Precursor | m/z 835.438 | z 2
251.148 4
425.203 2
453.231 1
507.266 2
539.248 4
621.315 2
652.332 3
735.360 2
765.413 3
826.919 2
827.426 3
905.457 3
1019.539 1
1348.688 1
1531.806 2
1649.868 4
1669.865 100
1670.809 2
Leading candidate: HLAGQNNVAILNYDK
Chance of being right: 0.99
Mods: none
Molecular formula: C73H116N22O23
Monoisotopic mass: 1668.8584 Da
Bond coverage: 9 of 14
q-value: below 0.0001
Protein: dTDP-glucose 4,6-dehydratase (rfbB, A0A0H3CDX1)
Location: 24-38
Peaks accounted for:
| m/z | ion |
|---|---|
| 425.203 | y3 |
| 539.248 | y4 |
| 652.332 | y5 |
| 765.413 | y6 |
| 1348.688 | y12 |
| 251.148 | b2 |
| 507.266 | b5 |
| 621.315 | b6 |
| 735.360 | b7 |
| 905.457 | b9 |
| 453.231 | b9 2+ |
| 826.919 | prec-NH3 2+ |
| 1669.865 | prec |
| 827.426 | prec-NH3 2+ M+1 |

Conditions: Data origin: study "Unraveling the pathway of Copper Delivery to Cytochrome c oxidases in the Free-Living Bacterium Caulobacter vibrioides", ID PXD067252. Biological source: Caulobacter vibrioides NA1000. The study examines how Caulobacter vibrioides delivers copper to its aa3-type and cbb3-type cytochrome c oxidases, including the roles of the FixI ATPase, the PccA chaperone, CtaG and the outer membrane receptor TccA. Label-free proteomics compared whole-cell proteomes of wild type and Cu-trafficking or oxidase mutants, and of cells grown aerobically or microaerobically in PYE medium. Sample conditions: strain: NA1000; material: whole cells. Digest: trypsin. Run on timsTOF Pro.